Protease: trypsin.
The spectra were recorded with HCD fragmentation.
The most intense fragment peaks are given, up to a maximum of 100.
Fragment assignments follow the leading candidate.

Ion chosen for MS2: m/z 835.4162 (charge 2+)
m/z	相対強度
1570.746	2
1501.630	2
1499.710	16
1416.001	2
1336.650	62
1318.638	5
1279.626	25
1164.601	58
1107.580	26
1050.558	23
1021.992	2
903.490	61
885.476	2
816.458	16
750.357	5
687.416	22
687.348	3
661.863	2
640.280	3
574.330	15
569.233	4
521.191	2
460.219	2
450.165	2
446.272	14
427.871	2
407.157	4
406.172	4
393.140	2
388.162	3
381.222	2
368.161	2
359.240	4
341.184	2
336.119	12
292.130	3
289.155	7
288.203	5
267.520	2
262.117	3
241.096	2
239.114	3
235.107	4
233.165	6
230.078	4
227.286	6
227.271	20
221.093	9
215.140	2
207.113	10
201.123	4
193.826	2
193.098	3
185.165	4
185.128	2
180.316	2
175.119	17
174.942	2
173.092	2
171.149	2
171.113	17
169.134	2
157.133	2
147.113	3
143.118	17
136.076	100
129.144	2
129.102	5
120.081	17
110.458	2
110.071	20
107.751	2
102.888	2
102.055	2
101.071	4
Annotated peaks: 101.07 is immonium Q, 102.06 is immonium E, 120.08 is immonium F, 136.08 is immonium Y, 143.12 is a2, 157.13 is internal AI-CO, 171.11 is b2, 175.12 is y1, 185.13 is internal AI, 193.10 is internal YG-CO, 207.11 is internal AY-CO, 221.09 is internal YG, 230.08 is internal GDG, 235.11 is internal AY, 262.12 is internal GGF, 288.20 is y2, 292.13 is internal AYG, 336.12 is internal YGD, 359.24 is y3, 393.14 is internal YGDG, 407.16 is internal AYGD, 446.27 is y4, 574.33 is y5, 687.42 is y6, 750.36 is y14++, 816.46 is y7, 885.48 is y8-H2O, 903.49 is y8, 1050.56 is y9, 1107.58 is y10, 1164.60 is y11, 1279.63 is y12, 1318.64 is y13-H2O, 1336.65 is y13, 1499.71 is y14, 1570.75 is y15
Peptide call: VAYGDGGFSELQSAIR
Chance of being right: 99%
Mods: none
Formula: C73H112N20O25
Precursor mass error: +4.2 ppm
Share of listed intensity explained: 81%